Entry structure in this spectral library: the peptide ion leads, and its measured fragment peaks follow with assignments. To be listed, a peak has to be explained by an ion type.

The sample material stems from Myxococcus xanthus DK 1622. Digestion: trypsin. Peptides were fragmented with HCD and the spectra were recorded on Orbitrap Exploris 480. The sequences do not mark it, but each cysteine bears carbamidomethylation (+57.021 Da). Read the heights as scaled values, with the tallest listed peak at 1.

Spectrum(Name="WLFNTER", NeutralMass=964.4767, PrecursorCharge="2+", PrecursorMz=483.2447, ms2={261.16: (0.04, "internal LF"), 272.18: (0.49, "a2"), 300.17: (0.09, "b2"), 304.16: (0.03, "y2"), 405.21: (0.05, "y3"), 474.74: (0.04, "precursor-NH3(2+)"), 502.23: (0.05, "y4-NH3"), 519.25: (0.17, "y4"), 644.32: (0.03, "b5-H2O"), 648.32: (0.04, "y5-H2O"), 649.29: (0.07, "y5-NH3"), 666.32: (1.00, "y5"), 779.40: (0.39, "y6")})
Probability: 0.99

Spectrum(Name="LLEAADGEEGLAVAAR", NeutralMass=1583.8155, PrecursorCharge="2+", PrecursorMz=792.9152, ms2={254.11: (0.03, "internal EAA-H2O"), 258.11: (0.03, "internal AAD"), 272.12: (0.09, "internal EAA"), 300.16: (0.03, "internal EGL"), 314.17: (0.16, "internal LEA"), 317.19: (0.38, "y3"), 328.22: (0.02, "a3"), 356.22: (0.37, "b3"), 385.21: (0.17, "internal LEAA"), 387.15: (0.09, "internal EAAD"), 416.26: (0.18, "y4"), 427.26: (0.21, "b4"), 470.30: (0.08, "a5"), 487.30: (0.29, "y5"), 498.29: (0.09, "b5"), 579.79: (0.03, "y12(2+)"), 600.39: (0.07, "y6"), 613.32: (0.08, "b6"), 615.30: (0.02, "y13(2+)"), 657.41: (0.44, "y7"), 679.83: (0.07, "y14(2+)"), 736.38: (0.03, "y15(2+)"), 768.43: (0.02, "y8-H2O"), 783.91: (0.05, "precursor-H2O(2+)"), 786.45: (0.43, "y8"), 799.38: (0.04, "b8"), 915.49: (0.19, "y9"), 928.43: (0.03, "b9"), 954.50: (0.03, "y10-H2O"), 972.51: (0.75, "y10"), 985.45: (0.03, "b10"), 1069.53: (0.03, "y11-H2O"), 1070.54: (0.05, "a11"), 1087.54: (1.00, "y11"), 1098.54: (0.02, "b11"), 1140.56: (0.04, "y12-H2O"), 1158.58: (0.72, "y12"), 1169.57: (0.03, "b12"), 1211.61: (0.03, "y13-H2O"), 1229.61: (0.59, "y13"), 1340.65: (0.08, "y14-H2O"), 1358.66: (0.46, "y14")})
Probability: 0.99

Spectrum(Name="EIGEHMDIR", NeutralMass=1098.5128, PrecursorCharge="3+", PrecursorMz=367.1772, ms2={288.20: (1.00, "y2"), 306.12: (0.08, "internal GEH-H2O"), 324.13: (0.13, "internal GEH"), 336.17: (0.48, "y5(2+)"), 384.13: (0.13, "internal HMD"), 391.69: (0.07, "y6-H2O(2+)"), 403.23: (0.10, "y3"), 420.20: (0.07, "y7-H2O(2+)"), 429.20: (0.71, "b4"), 534.27: (0.23, "y4"), 671.33: (0.14, "y5")})
Probability: 0.99